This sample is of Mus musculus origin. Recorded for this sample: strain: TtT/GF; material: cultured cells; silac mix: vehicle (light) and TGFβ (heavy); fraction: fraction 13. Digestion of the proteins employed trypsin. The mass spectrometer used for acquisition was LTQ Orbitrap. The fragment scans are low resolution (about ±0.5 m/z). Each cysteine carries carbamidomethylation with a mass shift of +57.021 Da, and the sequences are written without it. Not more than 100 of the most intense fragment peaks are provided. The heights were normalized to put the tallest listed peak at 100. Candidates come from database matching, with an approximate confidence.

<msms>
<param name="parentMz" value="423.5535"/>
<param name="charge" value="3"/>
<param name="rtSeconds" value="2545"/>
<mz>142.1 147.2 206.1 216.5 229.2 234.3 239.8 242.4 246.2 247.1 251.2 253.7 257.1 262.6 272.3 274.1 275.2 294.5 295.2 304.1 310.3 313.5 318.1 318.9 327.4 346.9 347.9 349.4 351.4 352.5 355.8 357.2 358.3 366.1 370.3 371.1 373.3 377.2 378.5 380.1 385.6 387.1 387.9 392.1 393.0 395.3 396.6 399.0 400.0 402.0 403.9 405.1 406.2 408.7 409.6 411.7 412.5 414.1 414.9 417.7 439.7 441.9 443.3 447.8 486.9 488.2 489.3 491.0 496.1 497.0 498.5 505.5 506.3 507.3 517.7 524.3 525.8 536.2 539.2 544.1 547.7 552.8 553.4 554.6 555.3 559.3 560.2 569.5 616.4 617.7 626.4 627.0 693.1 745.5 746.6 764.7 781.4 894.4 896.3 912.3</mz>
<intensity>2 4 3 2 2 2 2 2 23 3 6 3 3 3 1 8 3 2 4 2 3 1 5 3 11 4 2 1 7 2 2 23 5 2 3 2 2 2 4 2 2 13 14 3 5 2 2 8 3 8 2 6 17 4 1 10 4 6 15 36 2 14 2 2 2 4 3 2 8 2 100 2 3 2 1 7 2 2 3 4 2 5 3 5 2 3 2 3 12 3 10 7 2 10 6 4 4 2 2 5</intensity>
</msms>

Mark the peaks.
147.2	y1
246.2	a2
274.1	b2
327.4	b5²⁺
357.2	y3
358.3	y3 M+1
387.1	b3
417.7	precursor-H2O³⁺
441.9	y8²⁺
488.2	y4
498.5	y9²⁺
506.3	b4-H2O
524.3	b4
559.3	y5
616.4	y6
745.5	y7
746.6	y7 M+1
781.4	b7
912.3	b8

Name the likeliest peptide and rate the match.
CLIHEGAMPIK (prob. 99%)

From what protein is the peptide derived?
Basement membrane-specific heparan sulfate proteoglycan core protein (Hspg2, Q05793), residues 2365 to 2375.

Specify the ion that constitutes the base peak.
The identity of the m/z 498.5 peak is y9²⁺: the last 9 residues (IHEGAMPIK), charge 2+.

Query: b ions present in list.
b2, b3, b4, b5, b7 and b8.